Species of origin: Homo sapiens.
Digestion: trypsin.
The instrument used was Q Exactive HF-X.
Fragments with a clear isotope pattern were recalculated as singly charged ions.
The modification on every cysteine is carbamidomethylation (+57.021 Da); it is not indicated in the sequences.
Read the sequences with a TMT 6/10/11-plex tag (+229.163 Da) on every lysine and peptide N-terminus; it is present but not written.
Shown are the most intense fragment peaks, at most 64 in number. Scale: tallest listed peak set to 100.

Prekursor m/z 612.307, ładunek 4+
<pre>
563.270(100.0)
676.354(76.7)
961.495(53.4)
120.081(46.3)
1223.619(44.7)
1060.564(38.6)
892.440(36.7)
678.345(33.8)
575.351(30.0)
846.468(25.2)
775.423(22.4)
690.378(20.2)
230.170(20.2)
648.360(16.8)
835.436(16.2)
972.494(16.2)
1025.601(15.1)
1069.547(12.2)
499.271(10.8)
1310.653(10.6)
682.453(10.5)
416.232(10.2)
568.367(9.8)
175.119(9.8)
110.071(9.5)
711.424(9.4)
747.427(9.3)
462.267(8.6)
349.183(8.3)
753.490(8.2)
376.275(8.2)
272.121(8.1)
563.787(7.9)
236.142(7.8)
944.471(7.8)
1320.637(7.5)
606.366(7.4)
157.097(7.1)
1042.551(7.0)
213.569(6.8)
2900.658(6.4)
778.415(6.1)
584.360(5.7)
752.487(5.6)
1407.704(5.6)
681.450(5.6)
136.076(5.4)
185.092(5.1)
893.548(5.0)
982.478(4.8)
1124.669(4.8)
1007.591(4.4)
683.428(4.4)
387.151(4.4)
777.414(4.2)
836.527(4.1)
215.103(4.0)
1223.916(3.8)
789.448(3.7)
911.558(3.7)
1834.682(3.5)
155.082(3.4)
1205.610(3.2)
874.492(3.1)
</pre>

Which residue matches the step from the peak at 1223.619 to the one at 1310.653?
Spacing 87.034 -> serine (S), residue mass 87.032.

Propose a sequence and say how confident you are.
1. WFDVDFPSPGPHGGDKET (confidence 0.99)

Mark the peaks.
120.081: imm. F
1223.619: y10
892.440: b5
678.345: b3
230.170: intact tag
835.436: y6
972.494: y7
1069.547: y8
1310.653: y11
110.071: imm. H
563.787: y9++
1320.637: b9
606.366: y3
778.415: y5
1407.704: y12
777.414: b4
1205.610: y10-H2O